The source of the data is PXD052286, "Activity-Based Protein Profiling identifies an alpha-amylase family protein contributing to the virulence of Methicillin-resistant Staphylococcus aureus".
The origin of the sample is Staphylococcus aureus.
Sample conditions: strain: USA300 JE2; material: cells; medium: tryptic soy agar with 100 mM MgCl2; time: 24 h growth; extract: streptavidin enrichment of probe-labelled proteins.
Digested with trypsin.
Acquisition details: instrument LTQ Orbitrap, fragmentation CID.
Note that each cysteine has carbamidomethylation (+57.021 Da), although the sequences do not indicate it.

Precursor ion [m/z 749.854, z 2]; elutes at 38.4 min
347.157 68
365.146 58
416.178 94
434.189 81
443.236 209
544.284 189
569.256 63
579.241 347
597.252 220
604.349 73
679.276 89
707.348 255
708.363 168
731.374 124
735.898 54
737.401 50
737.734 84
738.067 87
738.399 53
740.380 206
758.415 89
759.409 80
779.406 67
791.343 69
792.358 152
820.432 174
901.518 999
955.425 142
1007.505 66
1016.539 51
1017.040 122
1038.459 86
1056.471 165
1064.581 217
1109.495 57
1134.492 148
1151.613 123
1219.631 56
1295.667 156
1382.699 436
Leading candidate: AFDMDVLYTGPNR
P(correct): 90%
Alternative assignments: none in contention
Modified residues: none
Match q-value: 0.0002
Organism: Staphylococcus aureus
Observed mass: 1497.693 Da
Peak labels:
443.236: y4
544.284: y5
679.276: b6
707.348: y6
792.358: b7
820.432: y7
955.425: b8
1038.459: b9-H2O
1056.471: b9